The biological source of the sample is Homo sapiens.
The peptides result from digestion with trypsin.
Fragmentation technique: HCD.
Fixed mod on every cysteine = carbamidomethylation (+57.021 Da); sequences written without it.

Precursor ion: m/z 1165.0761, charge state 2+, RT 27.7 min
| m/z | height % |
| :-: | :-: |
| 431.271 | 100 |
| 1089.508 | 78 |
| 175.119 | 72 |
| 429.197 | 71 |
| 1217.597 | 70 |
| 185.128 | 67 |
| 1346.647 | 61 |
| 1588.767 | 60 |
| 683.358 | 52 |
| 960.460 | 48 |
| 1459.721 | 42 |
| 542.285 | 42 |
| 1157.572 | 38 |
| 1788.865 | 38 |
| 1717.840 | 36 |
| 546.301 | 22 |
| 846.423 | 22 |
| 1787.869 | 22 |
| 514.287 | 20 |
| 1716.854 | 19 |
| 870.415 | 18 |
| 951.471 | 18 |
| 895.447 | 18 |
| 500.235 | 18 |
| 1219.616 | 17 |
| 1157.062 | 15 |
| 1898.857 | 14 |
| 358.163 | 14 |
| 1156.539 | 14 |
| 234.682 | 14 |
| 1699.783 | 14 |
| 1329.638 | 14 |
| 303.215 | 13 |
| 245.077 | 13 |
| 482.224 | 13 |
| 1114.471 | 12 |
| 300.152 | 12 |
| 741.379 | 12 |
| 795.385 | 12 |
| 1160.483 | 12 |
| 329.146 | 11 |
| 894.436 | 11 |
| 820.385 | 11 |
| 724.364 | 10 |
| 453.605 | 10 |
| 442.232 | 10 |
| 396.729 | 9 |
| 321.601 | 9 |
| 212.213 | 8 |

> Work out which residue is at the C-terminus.
Arginine (R)

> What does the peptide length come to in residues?
Peptide length = 19 residues.

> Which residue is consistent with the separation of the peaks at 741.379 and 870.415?
Taking the difference yields 129.036, in agreement with glutamate (E), residue mass 129.043.

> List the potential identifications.
ALEDLAQELEKENYHDQKR - firm, 99%

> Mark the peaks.
175.119 → y1
303.215 → y2
431.271 → y3
546.301 → y4
683.358 → y5
846.423 → y6
960.460 → y7
1089.508 → y8
1217.597 → y9
1346.647 → y10
1459.721 → y11
1588.767 → y12
1716.854 → y13
1787.869 → y14
894.436 → y14^2
185.128 → b2
429.197 → b4
542.285 → b5
741.379 → b7
870.415 → b8
1898.857 → b16
1329.638 → y10-NH3
1699.783 → y13-NH3
514.287 → a5
245.077 → int. ED
329.146 → int. AQE
358.163 → int. LED
442.232 → int. LAQE
500.235 → int. QELE
1788.865 → y14 13C

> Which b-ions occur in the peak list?
b2, b4, b5, b7, b8 and b16.

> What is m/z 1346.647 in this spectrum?
The identity of the m/z 1346.647 peak is y10: the last 10 residues (EKENYHDQKR), charge 1+.